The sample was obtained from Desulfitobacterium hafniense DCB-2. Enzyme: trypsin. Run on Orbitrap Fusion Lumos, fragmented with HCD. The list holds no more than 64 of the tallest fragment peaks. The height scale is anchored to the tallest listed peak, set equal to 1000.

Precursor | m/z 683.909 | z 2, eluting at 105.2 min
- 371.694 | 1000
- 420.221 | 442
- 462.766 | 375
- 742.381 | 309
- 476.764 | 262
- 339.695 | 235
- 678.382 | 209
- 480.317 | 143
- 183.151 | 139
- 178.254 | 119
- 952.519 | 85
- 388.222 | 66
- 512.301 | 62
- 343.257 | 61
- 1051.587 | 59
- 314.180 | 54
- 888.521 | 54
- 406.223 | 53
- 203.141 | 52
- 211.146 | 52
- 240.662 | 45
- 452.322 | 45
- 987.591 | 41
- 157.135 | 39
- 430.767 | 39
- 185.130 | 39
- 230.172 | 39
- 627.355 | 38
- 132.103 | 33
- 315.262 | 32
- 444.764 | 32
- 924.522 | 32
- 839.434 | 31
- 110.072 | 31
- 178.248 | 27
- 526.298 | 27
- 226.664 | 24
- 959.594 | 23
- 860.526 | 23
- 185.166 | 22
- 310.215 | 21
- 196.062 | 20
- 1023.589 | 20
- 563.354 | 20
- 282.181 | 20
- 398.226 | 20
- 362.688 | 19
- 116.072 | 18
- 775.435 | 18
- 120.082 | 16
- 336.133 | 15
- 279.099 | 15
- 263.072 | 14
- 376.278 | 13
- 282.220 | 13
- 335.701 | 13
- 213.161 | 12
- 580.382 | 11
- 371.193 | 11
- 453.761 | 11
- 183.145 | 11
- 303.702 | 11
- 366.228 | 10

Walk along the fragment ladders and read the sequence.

From precursor m/z 683.909 and charge 2+, the neutral mass comes to 1365.803 Da.

From a start of one proton (1.007), the b ions read from the N-terminal end:
b1 343.257: +342.250 = L/I with the terminal +229.16
b2 480.317: +137.060 = H
b3 627.355: +147.038 = M(+15.99)
b4 742.381: +115.026 = D
b5 839.434: +97.053 = P
b6 952.519: +113.085 = L/I
b7 1051.587: +99.068 = V
From the last b ion to the whole peptide (MH+ - H2O): 297.21 = a gap, left open

The steps fix (tmt)-LHM(ox)DPLV(297.21 Da), where a mass stands for residues that they leave open. Leu and Ile weigh the same, so both are written L.

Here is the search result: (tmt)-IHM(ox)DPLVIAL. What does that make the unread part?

IAL accounts for the 297.21 gap (calc. 297.205).
Whole peptide: calculated 1365.789 Da, measured 1365.803.

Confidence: almost certain, 99%
Peak labels: 110.072 [H immonium], 132.103 [y1], 185.130 [y2-H2O], 203.141 [y2], 230.172 [cleaved tag], 310.215 [int. PLV], 315.262 [a1], 343.257 [b1], 420.221 [b5++], 452.322 [a2], 476.764 [b6++], 480.317 [b2], 526.298 [b7++], 563.354 [b3-CH4SO], 627.355 [b3], 678.382 [b4-CH4SO], 742.381 [b4], 775.435 [b5-CH4SO], 839.434 [b5], 888.521 [b6-CH4SO], 924.522 [a6], 952.519 [b6], 987.591 [b7-CH4SO], 1023.589 [a7], 1051.587 [b7]